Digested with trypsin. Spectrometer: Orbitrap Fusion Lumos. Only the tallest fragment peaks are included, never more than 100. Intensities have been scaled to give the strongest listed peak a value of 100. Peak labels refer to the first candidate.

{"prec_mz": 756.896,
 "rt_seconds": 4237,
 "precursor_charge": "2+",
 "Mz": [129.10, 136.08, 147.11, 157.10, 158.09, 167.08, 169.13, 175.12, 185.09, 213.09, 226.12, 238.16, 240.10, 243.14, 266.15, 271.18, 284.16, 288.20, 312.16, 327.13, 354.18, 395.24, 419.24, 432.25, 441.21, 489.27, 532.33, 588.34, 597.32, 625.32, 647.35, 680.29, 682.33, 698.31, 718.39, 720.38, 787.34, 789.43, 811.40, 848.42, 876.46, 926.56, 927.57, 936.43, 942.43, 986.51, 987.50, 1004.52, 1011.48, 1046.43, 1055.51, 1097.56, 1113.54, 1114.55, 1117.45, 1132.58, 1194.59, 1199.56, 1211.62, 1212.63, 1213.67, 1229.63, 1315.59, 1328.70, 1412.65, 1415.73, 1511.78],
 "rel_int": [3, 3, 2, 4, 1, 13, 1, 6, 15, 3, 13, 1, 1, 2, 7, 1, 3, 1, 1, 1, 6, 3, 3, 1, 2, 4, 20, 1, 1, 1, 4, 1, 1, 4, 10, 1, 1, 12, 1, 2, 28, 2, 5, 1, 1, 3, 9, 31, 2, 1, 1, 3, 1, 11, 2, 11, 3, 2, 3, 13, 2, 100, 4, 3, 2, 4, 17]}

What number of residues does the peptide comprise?
Length: 14 residues.

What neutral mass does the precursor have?
The value is 1511.777 Da, the product of (m/z − 1.00728) and 2.

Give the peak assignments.
157.10 [a2], 158.09 [y1-NH3], 167.08 [b2-H2O], 175.12 [y1], 185.09 [b2], 226.12 [internal-PQ], 266.15 [b3-H2O], 271.18 [y2-NH3], 284.16 [b3], 288.20 [y2], 354.18 [internal-PQQ], 419.24 [y3], 441.21 [internal-PQQS], 532.33 [y4], 647.35 [y5], 718.39 [y6], 789.43 [y7], 848.42 [b9-H2O], 876.46 [y8], 986.51 [y9-H2O], 987.50 [y9-NH3], 1004.52 [y9], 1132.58 [y10], 1211.62 [y11-H2O], 1229.63 [y11], 1328.70 [y12], 1415.73 [y13]

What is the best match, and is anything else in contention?
PSVPQQSAADIMLR
Confidence: 99%
Competing matches: none

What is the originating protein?
Dynein intermediate chain 3, ciliary (g.16401, A0A1B6H019, Cuerna arida), residues 539 to 552.

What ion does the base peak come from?
The signal at m/z 1229.63 is annotated y11: the last 11 residues (PQQSAADIMLR), charge 1+.